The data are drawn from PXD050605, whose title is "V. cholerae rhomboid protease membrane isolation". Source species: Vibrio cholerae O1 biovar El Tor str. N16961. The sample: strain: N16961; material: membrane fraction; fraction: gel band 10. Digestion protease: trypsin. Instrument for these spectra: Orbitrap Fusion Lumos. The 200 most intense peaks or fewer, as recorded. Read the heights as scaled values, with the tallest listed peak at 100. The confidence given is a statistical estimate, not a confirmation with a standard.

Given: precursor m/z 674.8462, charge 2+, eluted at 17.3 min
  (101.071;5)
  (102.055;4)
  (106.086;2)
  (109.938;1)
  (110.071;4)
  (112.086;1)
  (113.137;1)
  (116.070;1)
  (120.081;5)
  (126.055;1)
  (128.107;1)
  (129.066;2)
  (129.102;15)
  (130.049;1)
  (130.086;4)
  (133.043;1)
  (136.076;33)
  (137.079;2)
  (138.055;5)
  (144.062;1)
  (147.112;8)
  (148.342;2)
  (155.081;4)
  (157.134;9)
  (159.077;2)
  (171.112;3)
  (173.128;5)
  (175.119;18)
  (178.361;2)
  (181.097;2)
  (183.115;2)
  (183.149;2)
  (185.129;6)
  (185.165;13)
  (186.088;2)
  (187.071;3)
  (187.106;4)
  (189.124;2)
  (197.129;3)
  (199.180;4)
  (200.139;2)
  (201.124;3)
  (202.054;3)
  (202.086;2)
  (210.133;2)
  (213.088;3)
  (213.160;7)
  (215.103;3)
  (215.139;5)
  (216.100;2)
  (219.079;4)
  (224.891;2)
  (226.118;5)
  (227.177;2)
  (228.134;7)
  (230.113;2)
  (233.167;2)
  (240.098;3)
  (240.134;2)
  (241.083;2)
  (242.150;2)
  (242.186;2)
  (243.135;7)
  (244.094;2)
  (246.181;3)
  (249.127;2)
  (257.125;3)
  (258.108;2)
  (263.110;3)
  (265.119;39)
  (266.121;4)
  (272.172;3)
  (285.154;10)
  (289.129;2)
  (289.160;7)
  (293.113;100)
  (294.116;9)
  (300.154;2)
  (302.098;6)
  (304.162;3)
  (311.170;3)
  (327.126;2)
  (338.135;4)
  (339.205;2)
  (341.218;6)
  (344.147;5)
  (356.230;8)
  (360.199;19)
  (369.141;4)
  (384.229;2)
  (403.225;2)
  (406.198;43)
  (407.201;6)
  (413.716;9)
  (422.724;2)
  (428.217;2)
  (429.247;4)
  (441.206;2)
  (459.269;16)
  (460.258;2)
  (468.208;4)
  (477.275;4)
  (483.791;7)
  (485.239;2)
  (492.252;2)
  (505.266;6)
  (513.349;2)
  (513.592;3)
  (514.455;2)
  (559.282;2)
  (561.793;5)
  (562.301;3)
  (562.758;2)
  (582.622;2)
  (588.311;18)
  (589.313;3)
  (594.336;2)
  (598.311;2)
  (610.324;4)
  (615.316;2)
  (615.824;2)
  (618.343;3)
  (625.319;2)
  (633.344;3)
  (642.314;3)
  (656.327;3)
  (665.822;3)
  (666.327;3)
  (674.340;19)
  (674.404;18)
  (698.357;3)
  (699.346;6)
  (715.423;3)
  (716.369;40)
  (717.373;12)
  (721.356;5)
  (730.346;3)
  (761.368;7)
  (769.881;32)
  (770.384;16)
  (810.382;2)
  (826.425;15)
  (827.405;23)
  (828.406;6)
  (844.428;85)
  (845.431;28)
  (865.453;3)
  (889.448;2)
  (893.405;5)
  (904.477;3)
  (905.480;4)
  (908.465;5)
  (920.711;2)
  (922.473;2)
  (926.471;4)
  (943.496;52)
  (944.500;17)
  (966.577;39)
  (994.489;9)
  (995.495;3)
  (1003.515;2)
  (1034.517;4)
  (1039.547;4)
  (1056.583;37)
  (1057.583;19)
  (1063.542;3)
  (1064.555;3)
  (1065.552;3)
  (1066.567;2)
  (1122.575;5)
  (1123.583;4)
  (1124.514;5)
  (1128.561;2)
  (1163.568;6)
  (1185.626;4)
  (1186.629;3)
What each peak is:
175.119 → y1
289.160 → y2
360.199 → y3
459.269 → y4
588.311 → y5
716.369 → y6
844.428 → y7
943.496 → y8
1056.583 → y9
1185.626 → y10
293.113 → b2
406.198 → b3
505.266 → b4
698.357 → y6-H2O
699.346 → y6-NH3
827.405 → y7-NH3
413.716 → y7-H2O^2
926.471 → y8-NH3
1039.547 → y9-NH3
615.316 → b5-H2O
265.119 → a2
477.275 → a4
666.327 → precursor-NH3^2
171.112 → internal VA
185.165 → internal LV-CO
186.088 → internal AN
200.139 → internal VQ-CO
213.160 → internal LV
215.139 → internal EL-CO
228.134 → internal VQ
230.113 → internal QE-CO
240.098 → internal QE-H2O
243.135 → internal EL
257.125 → internal QQ
258.108 → internal QE
285.154 → internal VAN
300.154 → internal EVA
341.218 → internal LVQ
428.217 → internal QEVA
485.239 → internal VQQE
101.071 → immonium Q
102.055 → immonium E
112.086 → immonium R-NH3
136.076 → immonium Y
137.079 → immonium Y M+1
266.121 → a2 M+1
294.116 → b2 M+1
407.201 → b3 M+1
589.313 → y5 M+1
717.373 → y6 M+1
828.406 → y7-NH3 M+1
845.431 → y7 M+1
944.500 → y8 M+1
1057.583 → y9 M+1
1186.629 → y10 M+1
Putative IDs: {"YELVQQEVANR": 0.99}
Elemental formula: C58H93N17O20; Mass error: -0.3 ppm; Share of listed intensity explained: 60%; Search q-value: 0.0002; Protein match: General secretion pathway protein B, putative (VC_2444, Q9KPC8); Protein positions: 61-71